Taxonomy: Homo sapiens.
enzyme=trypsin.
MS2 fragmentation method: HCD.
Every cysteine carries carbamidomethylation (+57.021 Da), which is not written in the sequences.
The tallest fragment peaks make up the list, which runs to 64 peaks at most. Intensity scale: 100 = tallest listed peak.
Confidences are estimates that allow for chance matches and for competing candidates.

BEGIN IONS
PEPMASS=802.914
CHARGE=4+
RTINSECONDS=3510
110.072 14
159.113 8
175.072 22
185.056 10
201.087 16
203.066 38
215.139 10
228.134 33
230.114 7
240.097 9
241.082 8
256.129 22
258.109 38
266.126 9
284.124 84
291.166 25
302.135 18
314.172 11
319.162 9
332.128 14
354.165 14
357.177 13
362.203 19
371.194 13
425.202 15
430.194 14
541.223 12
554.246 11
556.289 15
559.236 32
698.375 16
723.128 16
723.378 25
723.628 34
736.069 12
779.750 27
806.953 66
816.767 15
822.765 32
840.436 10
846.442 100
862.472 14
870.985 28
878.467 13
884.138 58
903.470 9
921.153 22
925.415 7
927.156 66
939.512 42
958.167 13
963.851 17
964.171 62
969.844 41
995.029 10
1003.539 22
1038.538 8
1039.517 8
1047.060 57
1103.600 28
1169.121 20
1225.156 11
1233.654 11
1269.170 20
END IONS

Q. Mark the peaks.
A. 110.072 (Imm-H); 175.072 (a2); 185.056 (b2-H2O); 201.087 (int. AE); 203.066 (b2); 228.134 (int. VQ); 230.114 (int. QE-CO); 240.097 (int. QE-H2O); 258.109 (int. QE); 266.126 (int. QH); 284.124 (b3-H2O); 291.166 (y3); 302.135 (b3); 314.172 (int. EIA); 332.128 (int. AEM); 357.177 (int. VQE); 362.203 (y4); 371.194 (int. QEI); 430.194 (b4); 541.223 (b5-H2O); 556.289 (y6); 559.236 (b5); 698.375 (y19+++); 736.069 (y20+++); 779.750 (y21+++); 806.953 (y15++); 822.765 (y22+++); 846.442 (y23+++); 862.472 (y16-NH3++); 870.985 (y16++); 884.138 (y24+++); 903.470 (y9); 927.156 (y25+++); 939.512 (y17++); 969.844 (y26+++); 995.029 (y18-NH3++); 1003.539 (y18++); 1038.538 (b18++); 1047.060 (y19++); 1103.600 (y20++); 1169.121 (y21++); 1269.170 (y23++)

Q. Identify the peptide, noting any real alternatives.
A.
- DSVQEIAEMLSQHQPIIRVMTFVGHASGK, probability 0.99